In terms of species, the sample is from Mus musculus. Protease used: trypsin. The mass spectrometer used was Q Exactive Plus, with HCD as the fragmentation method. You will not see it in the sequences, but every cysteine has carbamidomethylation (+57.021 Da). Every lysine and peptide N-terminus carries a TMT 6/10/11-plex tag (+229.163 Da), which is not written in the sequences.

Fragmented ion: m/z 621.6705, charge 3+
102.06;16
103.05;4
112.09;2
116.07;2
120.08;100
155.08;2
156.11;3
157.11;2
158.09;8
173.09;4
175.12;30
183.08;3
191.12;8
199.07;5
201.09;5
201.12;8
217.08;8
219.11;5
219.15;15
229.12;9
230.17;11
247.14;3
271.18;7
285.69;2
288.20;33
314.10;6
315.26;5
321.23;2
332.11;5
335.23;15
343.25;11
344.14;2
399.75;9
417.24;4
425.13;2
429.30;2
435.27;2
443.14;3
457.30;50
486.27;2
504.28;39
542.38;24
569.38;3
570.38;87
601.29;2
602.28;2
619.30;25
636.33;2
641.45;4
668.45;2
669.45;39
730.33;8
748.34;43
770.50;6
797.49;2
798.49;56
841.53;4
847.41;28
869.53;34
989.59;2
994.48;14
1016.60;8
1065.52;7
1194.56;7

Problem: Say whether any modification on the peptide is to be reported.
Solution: No, there is none to report.

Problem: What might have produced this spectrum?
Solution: LNLVEAFVEDSELR
Est. probability: 99%

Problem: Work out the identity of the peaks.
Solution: 102.06 immonium E, 112.09 immonium R-NH3, 120.08 immonium F, 157.11 y1-H2O, 158.09 y1-NH3, 173.09 internal-EA-CO, 175.12 y1, 183.08 internal-EA-H2O, 191.12 internal-AF-CO, 199.07 internal-SE-H2O, 201.09 internal-EA, 201.12 internal-VE-CO, 217.08 internal-SE, 219.11 internal-AF, 219.15 internal-FV-CO, 229.12 internal-VE, 230.17 tag ion, 247.14 internal-FV, 271.18 y2-NH3, 288.20 y2, 314.10 internal-EDS-H2O, 315.26 a1, 332.11 internal-EDS, 343.25 b1, 344.14 internal-VED, 417.24 y3, 429.30 a2, 457.30 b2, 486.27 y4-H2O, 504.28 y4, 542.38 a3, 570.38 b3, 601.29 y5-H2O, 602.28 y5-NH3, 619.30 y5, 641.45 a4, 669.45 b4, 730.33 y6-H2O, 748.34 y6, 770.50 a5, 798.49 b5, 841.53 a6, 847.41 y7, 869.53 b6, 994.48 y8, 1016.60 b7, 1065.52 y9, 1194.56 y10

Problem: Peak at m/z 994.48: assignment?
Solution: The peak at m/z 994.48 comes from y8, that is, the last 8 residues (FVEDSELR), charge 1+.

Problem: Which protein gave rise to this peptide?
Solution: DNA mismatch repair protein Msh2 (Msh2, P43247), residues 360 to 373.

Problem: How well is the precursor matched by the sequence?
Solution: That is an error of -4.9 ppm, since the calculated m/z is 621.6736.

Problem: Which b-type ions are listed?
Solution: b1, b2, b3, b4, b5, b6 and b7.